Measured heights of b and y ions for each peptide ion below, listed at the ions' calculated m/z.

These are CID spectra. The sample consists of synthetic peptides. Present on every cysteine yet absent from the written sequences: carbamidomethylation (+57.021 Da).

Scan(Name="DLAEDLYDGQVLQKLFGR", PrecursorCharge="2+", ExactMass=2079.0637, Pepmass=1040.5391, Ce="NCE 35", ms2={
    1145.679: (100, "y10+"),
    768.930: (41, "y13++"),
    1260.706: (36, "y11+"),
    861.531: (34, "y7+"),
    1423.769: (30, "y12+"),
    960.599: (20, "y8+"),
    748.446: (19, "y6+"),
    826.444: (18, "y14++"),
    620.388: (18, "y5+"),
    492.293: (17, "y4+"),
    657.309: (14, "b6+"),
    379.209: (11, "y3+"),
    820.372: (10, "b7+"),
    935.399: (10, "b8+"),
    1219.548: (9, "b11+"),
    1701.869: (6, "b15+"),
    712.388: (6, "y12++"),
    544.225: (6, "b5+"),
    1088.657: (6, "y9+"),
    1651.880: (5, "y14+"),
    1536.853: (5, "y13+"),
    1120.479: (5, "b10+"),
    573.343: (4, "y10++"),
    1848.938: (4, "b16+"),
    429.198: (4, "b4+"),
    1332.632: (3, "b12+"),
    630.857: (2, "y11++"),
    1460.690: (2, "b13+"),
    992.421: (2, "b9+"),
    1780.923: (1, "y15+"),
    300.155: (1, "b3+"),
    1588.785: (1, "b14+"),
    1905.959: (1, "b17+"),
    1851.960: (1, "y16+"),
    953.483: (1, "b17++"),
    924.973: (1, "b16++"),
    794.896: (1, "b14++")
})

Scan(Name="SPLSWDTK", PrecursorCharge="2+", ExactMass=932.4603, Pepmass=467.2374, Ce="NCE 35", ms2={
    686.314: (100, "b6+"),
    636.299: (94, "y5+"),
    248.160: (86, "y2+"),
    749.383: (70, "y6+"),
    423.721: (68, "y7++"),
    549.267: (33, "y4+"),
    298.176: (26, "b3+"),
    185.092: (19, "b2+"),
    375.195: (16, "y6++"),
    385.208: (15, "b4+"),
    363.187: (6, "y3+"),
    787.362: (3, "b7+"),
    147.113: (3, "y1+"),
    846.436: (2, "y7+"),
    571.287: (2, "b5+"),
    275.137: (1, "y4++")
})

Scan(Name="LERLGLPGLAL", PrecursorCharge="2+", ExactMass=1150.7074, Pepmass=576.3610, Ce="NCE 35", ms2={
    510.814: (100, "b10++"),
    682.425: (66, "b6+"),
    470.297: (62, "y5+"),
    475.295: (30, "b9++"),
    949.583: (23, "b9+"),
    203.139: (6, "y2+"),
    512.319: (4, "b4+"),
    418.753: (3, "b8++"),
    909.588: (3, "y9+"),
    1020.620: (3, "b10+"),
    836.499: (3, "b8+"),
    753.487: (2, "y8+"),
    399.235: (2, "b3+"),
    569.341: (2, "b5+"),
    243.134: (1, "b2+"),
    519.819: (1, "y10++"),
    640.403: (1, "y7+"),
    779.477: (1, "b7+"),
    390.242: (1, "b7++"),
    583.381: (1, "y6+"),
    316.223: (1, "y3+"),
    373.245: (1, "y4+"),
    1038.631: (1, "y10+"),
    285.174: (1, "b5++")
})

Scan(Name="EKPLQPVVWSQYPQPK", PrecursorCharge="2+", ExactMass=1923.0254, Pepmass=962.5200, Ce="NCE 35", ms2={
    1328.700: (100, "y11+"),
    833.951: (73, "y14++"),
    1033.510: (21, "y8+"),
    1456.758: (13, "y12+"),
    847.431: (13, "y7+"),
    1132.579: (12, "y9+"),
    596.340: (10, "b5+"),
    469.277: (10, "y4+"),
    1666.895: (8, "y14+"),
    1455.763: (6, "b12+"),
    632.340: (6, "y5+"),
    897.999: (5, "y15++"),
    1680.874: (5, "b14+"),
    891.530: (4, "b8+"),
    728.883: (4, "y12++"),
    792.461: (3, "b7+"),
    664.854: (3, "y11++"),
    760.399: (3, "y6+"),
    889.467: (3, "b15++"),
    1077.609: (3, "b9+"),
    840.941: (2, "b14++"),
    1292.700: (2, "b11+"),
    1231.647: (2, "y10+"),
    468.282: (2, "b4+"),
    1569.842: (2, "y13+"),
    693.393: (2, "b6+"),
    372.224: (2, "y3+"),
    446.269: (1, "b8++"),
    646.854: (1, "b11++"),
    355.198: (1, "b3+"),
    1777.927: (1, "b15+"),
    1164.641: (1, "b10+"),
    1552.816: (1, "b13+"),
    616.327: (1, "y10++"),
    517.259: (1, "y8++"),
    566.793: (1, "y9++"),
    785.425: (1, "y13++"),
    539.308: (1, "b9++")
})

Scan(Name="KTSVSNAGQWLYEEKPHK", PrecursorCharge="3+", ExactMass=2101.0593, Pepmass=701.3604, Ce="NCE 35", ms2={
    987.489: (100, "y17++"),
    936.966: (57, "y16++"),
    930.468: (37, "y7+"),
    688.362: (18, "b7+"),
    873.442: (17, "b9+"),
    767.405: (17, "y6+"),
    615.319: (16, "y9++"),
    638.362: (13, "y5+"),
    586.807: (13, "b11++"),
    1043.552: (13, "y8+"),
    893.450: (11, "y15++"),
    861.428: (11, "b15++"),
    381.224: (10, "y3+"),
    800.399: (9, "y13++"),
    522.280: (9, "y8++"),
    530.265: (8, "b10++"),
    1059.522: (8, "b10+"),
    797.381: (8, "b14++"),
    509.319: (8, "y4+"),
    732.859: (7, "b13++"),
    743.378: (7, "y12++"),
    465.738: (7, "y7++"),
    1172.606: (7, "b11+"),
    617.325: (6, "b6+"),
    909.955: (5, "b16++"),
    416.250: (4, "b4+"),
    1229.631: (4, "y9+"),
    503.282: (4, "b5+"),
    373.196: (4, "b8++"),
    437.225: (3, "b9++"),
    284.172: (3, "y2+"),
    1593.754: (2, "b14+"),
    384.206: (2, "y6++"),
    317.182: (2, "b3+"),
    1335.669: (2, "b12+"),
    309.166: (2, "b6++"),
    707.859: (1, "y11++"),
    1464.712: (1, "b13+"),
    255.163: (1, "y4++"),
    230.150: (1, "b2+"),
    1414.711: (1, "y11+"),
    1357.690: (1, "y10+"),
    252.145: (1, "b5++"),
    1721.849: (1, "b15+"),
    1485.749: (1, "y12+")
})

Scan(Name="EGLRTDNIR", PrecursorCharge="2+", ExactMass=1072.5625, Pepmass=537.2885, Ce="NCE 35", ms2={
    402.246: (100, "y3+"),
    672.331: (91, "b6+"),
    618.321: (39, "y5+"),
    899.458: (21, "b8+"),
    786.374: (20, "b7+"),
    175.119: (16, "y1+"),
    517.273: (14, "y4+"),
    456.257: (8, "b4+"),
    288.203: (6, "y2+"),
    228.632: (2, "b4++"),
    557.304: (2, "b5+"),
    472.767: (2, "y8++"),
    393.691: (2, "b7++"),
    450.233: (1, "b8++"),
    336.669: (1, "b6++"),
    309.664: (1, "y5++"),
    774.422: (1, "y6+"),
    279.156: (1, "b5++"),
    944.527: (1, "y8+"),
    259.140: (1, "y4++"),
    887.506: (1, "y7+")
})

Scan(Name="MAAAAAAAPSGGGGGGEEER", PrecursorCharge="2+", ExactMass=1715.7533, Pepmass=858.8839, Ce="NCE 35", ms2={
    1088.460: (100, "y12+"),
    629.308: (35, "b8+"),
    1159.497: (26, "y13+"),
    558.270: (17, "b7+"),
    1230.535: (10, "y14+"),
    1301.572: (7, "y15+"),
    487.233: (7, "b6+"),
    904.375: (6, "y10+"),
    813.392: (5, "b10+"),
    416.196: (2, "b5+"),
    847.354: (2, "y9+"),
    790.333: (2, "y8+"),
    757.845: (2, "y18++"),
    991.408: (2, "y11+"),
    722.327: (2, "y17++"),
    927.435: (1, "b12+"),
    433.204: (1, "y3+"),
    726.360: (1, "b9+"),
    733.311: (1, "y7+"),
    1542.649: (1, "b19+"),
    1372.609: (1, "y16+"),
    1284.564: (1, "b17+"),
    345.159: (1, "b4+"),
    1041.478: (1, "b14+"),
    686.808: (1, "y16++"),
    984.457: (1, "b13+"),
    1098.500: (1, "b15+"),
    619.268: (1, "y5+"),
    870.414: (1, "b11+"),
    1413.606: (1, "b18+"),
    544.734: (1, "y12++"),
    651.289: (1, "y15++"),
    615.771: (1, "y14++"),
    1443.646: (1, "y17+"),
    274.122: (1, "b3+"),
    676.290: (1, "y6+"),
    580.252: (1, "y13++"),
    562.247: (1, "y4+"),
    793.364: (1, "y19++"),
    496.207: (1, "y11++"),
    1514.683: (1, "y18+"),
    304.162: (1, "y2+")
})

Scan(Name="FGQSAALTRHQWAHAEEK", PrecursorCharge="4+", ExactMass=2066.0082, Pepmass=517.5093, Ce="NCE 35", ms2={
    640.654: (100, "y17+++"),
    640.975: (100, "b17+++"),
    578.961: (91, "y15+++"),
    621.647: (60, "y16+++"),
    597.961: (24, "b16+++"),
    205.097: (9, "b2+"),
    205.103: (9, "y5+++"),
    466.751: (7, "b9++"),
    499.738: (6, "y8++"),
    333.156: (6, "b3+"),
    333.495: (6, "y8+++"),
    276.155: (6, "y2+"),
    526.271: (5, "y13+++"),
    491.225: (4, "b5+"),
    502.592: (4, "y12+++"),
    485.581: (4, "b13+++"),
    867.937: (4, "y15++"),
    788.903: (4, "y13++"),
    696.842: (4, "y11++"),
    753.384: (3, "y12++"),
    824.421: (3, "y14++"),
    613.294: (3, "y5+"),
    535.281: (2, "b10++"),
    464.897: (2, "y11+++"),
    568.268: (2, "y9++"),
    476.235: (2, "y4+"),
    684.331: (2, "y6+"),
    870.410: (2, "y7+"),
    599.310: (2, "b11++"),
    727.868: (2, "b13++"),
    431.215: (1, "y10+++"),
    420.188: (1, "b4+"),
    796.397: (1, "b14++"),
    646.318: (1, "y10++"),
    307.151: (1, "y5++"),
    531.267: (1, "b14+++"),
    675.346: (1, "b7+"),
    692.349: (1, "b12++"),
    405.198: (1, "y3+"),
    562.262: (1, "b6+"),
    776.394: (1, "b8+"),
    379.181: (1, "y9+++"),
    896.437: (1, "b16++"),
    342.669: (1, "y6++"),
    357.189: (1, "b10+++"),
    998.469: (1, "y8+"),
    831.916: (1, "b15++"),
    147.113: (1, "y1+"),
    932.495: (1, "b9+"),
    203.103: (1, "y3++")
})

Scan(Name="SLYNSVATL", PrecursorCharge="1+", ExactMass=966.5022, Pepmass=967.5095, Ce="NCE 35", ms2={
    836.415: (100, "b8+"),
    664.330: (73, "b6+"),
    735.367: (56, "b7+"),
    767.393: (26, "y7+"),
    565.262: (14, "b5+"),
    604.330: (9, "y6+"),
    478.230: (5, "b4+"),
    490.287: (4, "y5+"),
    403.255: (2, "y4+"),
    304.187: (2, "y3+"),
    880.477: (1, "y8+"),
    364.187: (1, "b3+")
})

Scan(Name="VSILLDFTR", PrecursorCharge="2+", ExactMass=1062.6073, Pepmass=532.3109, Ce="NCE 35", ms2={
    651.346: (100, "y5+"),
    764.430: (66, "y6+"),
    538.262: (41, "y4+"),
    877.514: (33, "y7+"),
    413.276: (29, "b4+"),
    439.261: (23, "y7++"),
    423.235: (23, "y3+"),
    300.192: (14, "b3+"),
    276.167: (8, "y2+"),
    964.546: (8, "y8+"),
    641.387: (7, "b6+"),
    187.108: (7, "b2+"),
    788.455: (3, "b7+"),
    175.119: (3, "y1+"),
    482.777: (2, "y8++"),
    526.360: (2, "b5+"),
    889.503: (2, "b8+"),
    326.177: (1, "y5++"),
    382.719: (1, "y6++"),
    269.635: (1, "y4++")
})

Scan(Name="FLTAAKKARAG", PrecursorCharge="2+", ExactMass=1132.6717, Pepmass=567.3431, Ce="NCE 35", ms2={
    437.267: (100, "y9++"),
    502.310: (63, "y5+"),
    494.309: (51, "b9++"),
    630.405: (51, "y6+"),
    701.442: (48, "y7+"),
    873.526: (45, "y9+"),
    374.215: (31, "y4+"),
    772.479: (26, "y8+"),
    386.743: (18, "y8++"),
    529.827: (13, "b10++"),
    362.207: (12, "b3+"),
    261.160: (10, "b2+"),
    504.282: (10, "b5+"),
    760.472: (9, "b7+"),
    303.178: (7, "y3+"),
    351.224: (7, "y7++"),
    831.509: (6, "b8+"),
    433.245: (5, "b4+"),
    632.377: (5, "b6+"),
    315.706: (4, "y6++"),
    416.258: (3, "b8++"),
    986.611: (1, "y10+"),
    987.610: (1, "b9+"),
    380.739: (1, "b7++")
})

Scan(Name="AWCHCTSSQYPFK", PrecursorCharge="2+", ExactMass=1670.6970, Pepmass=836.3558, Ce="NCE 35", ms2={
    707.798: (100, "y11++"),
    1281.478: (66, "b10+"),
    1117.498: (63, "y9+"),
    1254.557: (51, "y10+"),
    1118.414: (51, "b9+"),
    391.234: (43, "y3+"),
    957.468: (42, "y8+"),
    627.782: (34, "y10++"),
    554.297: (24, "y4+"),
    800.837: (23, "y12++"),
    715.244: (21, "b5+"),
    856.420: (19, "y7+"),
    555.213: (17, "b4+"),
    769.388: (16, "y6+"),
    816.292: (14, "b6+"),
    689.769: (11, "b11++"),
    418.154: (10, "b3+"),
    990.356: (9, "b8+"),
    1414.588: (9, "y11+"),
    903.324: (8, "b7+"),
    682.356: (7, "y5+"),
    258.124: (7, "b2+"),
    1525.599: (7, "b12+"),
    385.198: (5, "y6++"),
    294.181: (4, "y2+"),
    559.253: (3, "y9++"),
    559.711: (3, "b9++"),
    1378.530: (2, "b11+"),
    479.237: (1, "y8++"),
    495.681: (1, "b8++"),
    452.165: (1, "b7++")
})

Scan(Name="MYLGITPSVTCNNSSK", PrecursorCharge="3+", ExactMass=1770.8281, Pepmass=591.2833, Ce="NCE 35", ms2={
    739.369: (100, "y14++"),
    547.251: (44, "y10++"),
    578.301: (32, "b5+"),
    295.111: (31, "b2+"),
    682.827: (23, "y13++"),
    820.901: (20, "y15++"),
    408.195: (15, "b3+"),
    549.263: (14, "y5+"),
    810.341: (13, "y7+"),
    679.348: (12, "b6+"),
    709.293: (12, "y6+"),
    405.674: (8, "y7++"),
    465.217: (7, "b4+"),
    455.208: (5, "y8++"),
    962.502: (4, "b9+"),
    863.433: (4, "b8+"),
    435.220: (4, "y4+"),
    355.150: (3, "y6++"),
    597.775: (3, "y11++"),
    909.409: (3, "y8+"),
    1093.494: (2, "y10+"),
    234.145: (2, "y2+"),
    996.441: (2, "y9+"),
    321.177: (1, "y3+"),
    776.401: (1, "b7+"),
    1063.549: (1, "b10+"),
    275.135: (1, "y5++"),
    218.114: (1, "y4++"),
    1194.542: (1, "y11+"),
    1223.580: (1, "b11+"),
    1337.623: (1, "b12+"),
    1364.647: (1, "y13+")
})

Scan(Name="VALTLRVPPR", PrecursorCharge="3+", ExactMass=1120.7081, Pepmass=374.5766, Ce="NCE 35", ms2={
    476.309: (100, "y8++"),
    511.827: (36, "y9++"),
    419.767: (11, "y7++"),
    171.113: (9, "b2+"),
    369.224: (3, "y3+"),
    369.243: (3, "y6++"),
    327.719: (2, "b6++"),
    468.293: (1, "y4+"),
    175.119: (1, "y1+"),
    284.197: (1, "b3+"),
    312.701: (1, "y5++"),
    185.116: (1, "y3++"),
    272.172: (1, "y2+"),
    498.329: (1, "b5+"),
    385.245: (1, "b4+"),
    425.779: (1, "b8++"),
    654.430: (1, "b6+"),
    474.305: (1, "b9++"),
    753.498: (1, "b7+"),
    624.394: (1, "y5+")
})